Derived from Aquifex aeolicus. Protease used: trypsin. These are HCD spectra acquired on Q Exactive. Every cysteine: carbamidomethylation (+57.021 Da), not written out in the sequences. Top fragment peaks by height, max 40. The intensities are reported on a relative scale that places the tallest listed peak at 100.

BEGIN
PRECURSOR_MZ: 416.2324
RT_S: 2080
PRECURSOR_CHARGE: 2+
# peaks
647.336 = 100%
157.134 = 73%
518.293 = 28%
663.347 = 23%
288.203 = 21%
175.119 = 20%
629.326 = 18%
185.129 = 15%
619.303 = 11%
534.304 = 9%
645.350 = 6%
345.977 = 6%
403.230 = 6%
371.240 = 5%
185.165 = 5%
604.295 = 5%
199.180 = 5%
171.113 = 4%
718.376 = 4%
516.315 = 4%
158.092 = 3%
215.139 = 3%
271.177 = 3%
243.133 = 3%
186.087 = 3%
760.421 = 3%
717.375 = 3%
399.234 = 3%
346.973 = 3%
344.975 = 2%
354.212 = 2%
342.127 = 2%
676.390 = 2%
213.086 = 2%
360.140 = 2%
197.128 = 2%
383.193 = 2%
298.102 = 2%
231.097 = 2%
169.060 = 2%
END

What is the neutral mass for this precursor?
The value is 830.450 Da, the product of (m/z − 1.00728) and 2.

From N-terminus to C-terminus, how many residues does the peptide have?
It contains 7 residues.

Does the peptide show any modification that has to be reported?
None.

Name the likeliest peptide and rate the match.
AIETEIR, probability 99%

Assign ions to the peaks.
175.119: y1
288.203: y2
518.293: y4
647.336: y5
760.421: y6
185.129: b2
158.092: y1-17
271.177: y2-17
399.234: y3-18
629.326: y5-18
157.134: a2
213.086: int(ET-18)
215.139: int(IE-28)
231.097: int(ET)
243.133: int(IE)
342.127: int(ETE-18)
360.140: int(ETE)

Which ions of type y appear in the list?
y1, y2, y4, y5 and y6.

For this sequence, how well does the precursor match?
Calc. m/z 416.2322, error +0.6 ppm.

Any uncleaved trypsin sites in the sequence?
Zero.

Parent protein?
Succinate dehydrogenase flavoprotein subunit (frdA, O66855), residues 286 to 292.